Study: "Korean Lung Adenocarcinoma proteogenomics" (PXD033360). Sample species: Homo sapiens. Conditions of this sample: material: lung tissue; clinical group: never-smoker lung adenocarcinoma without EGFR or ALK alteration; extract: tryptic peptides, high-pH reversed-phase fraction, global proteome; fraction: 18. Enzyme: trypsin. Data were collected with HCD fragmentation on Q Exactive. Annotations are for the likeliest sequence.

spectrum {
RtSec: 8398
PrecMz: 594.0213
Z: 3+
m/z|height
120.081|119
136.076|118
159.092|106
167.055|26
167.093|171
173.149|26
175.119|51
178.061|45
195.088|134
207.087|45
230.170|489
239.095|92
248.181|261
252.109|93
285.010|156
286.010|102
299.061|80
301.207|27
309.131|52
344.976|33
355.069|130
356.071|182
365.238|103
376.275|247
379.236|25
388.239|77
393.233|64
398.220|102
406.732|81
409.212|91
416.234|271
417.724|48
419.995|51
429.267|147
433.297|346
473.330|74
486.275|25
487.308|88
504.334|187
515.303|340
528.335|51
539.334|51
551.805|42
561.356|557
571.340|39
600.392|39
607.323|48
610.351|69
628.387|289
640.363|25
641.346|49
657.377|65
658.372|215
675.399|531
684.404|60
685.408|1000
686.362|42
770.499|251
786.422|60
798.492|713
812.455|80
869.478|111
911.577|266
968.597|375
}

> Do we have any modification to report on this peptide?
Yes - a TMT 6/10/11-plex tag on the N-terminus and a TMT 6/10/11-plex tag on K14.

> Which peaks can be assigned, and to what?
- 376.275: y1 +K[TMT6plex]
- 433.297: y2 +G
- 504.334: y3 +A
- 561.356: y4 +G
- 675.399: y5 +N
- 812.455: y6 +H
- 406.732: y6^2
- 869.478: y7 +G
- 416.234: b2 +[TMT6plex]-GE
- 515.303: b3 +V
- 628.387: b4 +L
- 685.408: b5 +G
- 798.492: b6 +L
- 911.577: b7 +L
- 968.597: b8 +G
- 610.351: b10^2 +HN
- 658.372: y5-17
- 398.220: b2-18
- 388.239: a2
- 487.308: a3
- 600.392: a4
- 770.499: a6
- 167.093: internal GH-28
- 195.088: internal GH
- 252.109: internal HN
- 309.131: internal GHN
- 230.170: intact tag

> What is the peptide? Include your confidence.
[TMT6plex]-GEVLGLLGHNGAGK[TMT6plex]
Assignment confidence: highly likely
Other candidates: [TMT6plex]-GEVIGLLGHNGAGK[TMT6plex] (less likely)

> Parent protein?
ABC-type organic anion transporter ABCA8 (ABCA8, O94911), residues 1316 to 1329 (not unique: other genes encoding it, 2).

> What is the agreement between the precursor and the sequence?
Using the theoretical m/z of 594.0209, one obtains an error of +0.7 ppm.